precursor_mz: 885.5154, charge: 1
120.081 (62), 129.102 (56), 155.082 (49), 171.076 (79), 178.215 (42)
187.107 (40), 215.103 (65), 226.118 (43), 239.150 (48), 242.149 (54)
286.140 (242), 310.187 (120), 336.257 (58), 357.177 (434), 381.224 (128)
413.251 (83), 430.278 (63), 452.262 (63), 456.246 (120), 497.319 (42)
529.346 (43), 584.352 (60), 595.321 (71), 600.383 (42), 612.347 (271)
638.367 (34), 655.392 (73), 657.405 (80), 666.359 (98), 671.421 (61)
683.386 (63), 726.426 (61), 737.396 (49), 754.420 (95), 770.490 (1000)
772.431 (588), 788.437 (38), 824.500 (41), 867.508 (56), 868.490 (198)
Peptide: DVAAVRAAL
Assignment confidence: 99%
Alternative assignments: none in contention
PTMs: none
Elemental formula: C38H68N12O12
Calculated mass: 884.5080 Da
From protein: Pyruvate kinase PKLR (PKLR, P30613)
Location: 293-301
Protein's organism: Homo sapiens
Precursor neutral mass: 884.508 Da
Order taken from the database: none
Fragment ions:
m/z 187.107: a2
m/z 215.103: b2
m/z 242.149: int VAA
m/z 286.140: b3
m/z 357.177: b4
m/z 413.251: y4-NH3
m/z 430.278: y4
m/z 456.246: b5
m/z 529.346: y5
m/z 584.352: a6
m/z 595.321: b6-NH3
m/z 600.383: y6
m/z 612.347: b6
m/z 655.392: a7
m/z 666.359: b7-NH3
m/z 671.421: y7
m/z 683.386: b7
m/z 726.426: a8
m/z 737.396: b8-NH3
m/z 754.420: b8
m/z 770.490: y8
m/z 867.508: p-H2O
m/z 868.490: p-NH3

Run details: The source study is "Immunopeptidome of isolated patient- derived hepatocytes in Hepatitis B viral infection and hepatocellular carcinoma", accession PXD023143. The sample is from Homo sapiens. Sample details: extract: HLA-I bound peptides (immunoprecipitation). Note that the peptides were measured with no protease digestion. The instrument was Orbitrap Fusion Lumos, and the fragmentation method was HCD.